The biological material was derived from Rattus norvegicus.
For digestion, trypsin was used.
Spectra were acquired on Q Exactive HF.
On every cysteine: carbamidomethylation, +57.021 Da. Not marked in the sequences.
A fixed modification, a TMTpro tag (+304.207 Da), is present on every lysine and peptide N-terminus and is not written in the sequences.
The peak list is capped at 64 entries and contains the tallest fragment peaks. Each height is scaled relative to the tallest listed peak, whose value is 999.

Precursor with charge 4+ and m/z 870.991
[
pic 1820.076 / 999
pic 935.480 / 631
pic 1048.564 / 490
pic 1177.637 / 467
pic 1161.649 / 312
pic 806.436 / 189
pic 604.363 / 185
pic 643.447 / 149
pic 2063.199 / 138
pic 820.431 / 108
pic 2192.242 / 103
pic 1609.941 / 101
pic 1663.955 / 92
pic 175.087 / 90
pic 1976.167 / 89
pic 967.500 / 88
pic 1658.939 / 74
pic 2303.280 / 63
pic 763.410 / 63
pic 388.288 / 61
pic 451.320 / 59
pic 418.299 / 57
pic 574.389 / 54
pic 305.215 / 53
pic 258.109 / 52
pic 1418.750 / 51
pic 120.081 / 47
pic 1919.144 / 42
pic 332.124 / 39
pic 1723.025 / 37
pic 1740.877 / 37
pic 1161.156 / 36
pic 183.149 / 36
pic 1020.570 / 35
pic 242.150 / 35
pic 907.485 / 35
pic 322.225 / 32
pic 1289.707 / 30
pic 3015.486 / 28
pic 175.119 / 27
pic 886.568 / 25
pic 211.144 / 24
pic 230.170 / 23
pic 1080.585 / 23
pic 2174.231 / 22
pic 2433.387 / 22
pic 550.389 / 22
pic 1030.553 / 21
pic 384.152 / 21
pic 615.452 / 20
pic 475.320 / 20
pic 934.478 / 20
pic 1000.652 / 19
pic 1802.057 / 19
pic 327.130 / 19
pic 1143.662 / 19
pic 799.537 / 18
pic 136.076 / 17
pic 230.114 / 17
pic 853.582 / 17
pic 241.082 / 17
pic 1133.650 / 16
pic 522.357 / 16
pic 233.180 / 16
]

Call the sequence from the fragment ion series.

With a charge of 4+, the precursor at m/z 870.991 amounts to 3479.935 Da as a neutral molecule.

From a start of water plus a proton (19.018), the y ions read from the C-terminal end:
y1 175.119: +156.101 = R
y 763.410: +588.291 = an open gap
y 820.431: +57.021 = G
y 967.500: +147.069 = F
y 1080.585: +113.085 = L/I
y 1177.637: +97.052 = P
y 1609.941: +432.304 = K(+304.21)
y 1723.025: +113.084 = L/I
y 1820.076: +97.051 = P
y 1919.144: +99.068 = V
y 1976.167: +57.023 = G
y 2063.199: +87.032 = S
y 2192.242: +129.043 = E
y 2433.387: +241.145 = tentatively L/I + Q, order unknown
Gap between the last y ion and the whole peptide (MH+): 1047.56 = an open gap

From the N-terminus, the b series, with one proton (1.007) as its origin:
b1 418.299: +417.292 = L/I with the terminal +304.21
b2 475.320: +57.021 = G
b3 604.363: +129.043 = E
b 806.436: +202.073 = tentatively A + M, or D + S, order unknown
b 935.480: +129.044 = E
b 1048.564: +113.084 = L/I
b 1161.649: +113.085 = L/I
b 1289.707: +128.058 = Q
b 1418.750: +129.043 = E

From these steps alone: LGE{202.073}ELLQESGVPLKPLFG{588.291}R. I and L are not distinguished.

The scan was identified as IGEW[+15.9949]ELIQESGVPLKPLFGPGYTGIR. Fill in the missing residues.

202.073 Da is W[+15.9949], whose residues add up to 202.074.
588.291 Da is PGYTGI, whose residues add up to 588.291.
Total: 3479.931 Da calculated, 3479.935 Da from the precursor.

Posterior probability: 0.90
Fragment matches:
imm. F	120.081
imm. Y	136.076
y1	175.119
int PL-CO	183.149
int PL	211.144
int QE-CO	230.114
int IQ	242.150
int QE	258.109
intact tag	305.215
int EW[+15.9949]	332.124
b1	418.299
b2	475.320
b3	604.363
int PLK	643.447
y7	763.410
b4	806.436
y8	820.431
int PLKPL	853.582
a5	907.485
b5	935.480
y9	967.500
int PLKPLF	1000.652
a6	1020.570
b6-H2O	1030.553
b6	1048.564
y10	1080.585
a7	1133.650
b15-H2O²⁺	1143.662
b7	1161.649
y11	1177.637
b8	1289.707
b9	1418.750
y12	1609.941
y13	1723.025
y14-H2O	1802.057
y14	1820.076
y15	1919.144
y16	1976.167
y17	2063.199
y18-H2O	2174.231
y18	2192.242
y19-NH3	2303.280
y20	2433.387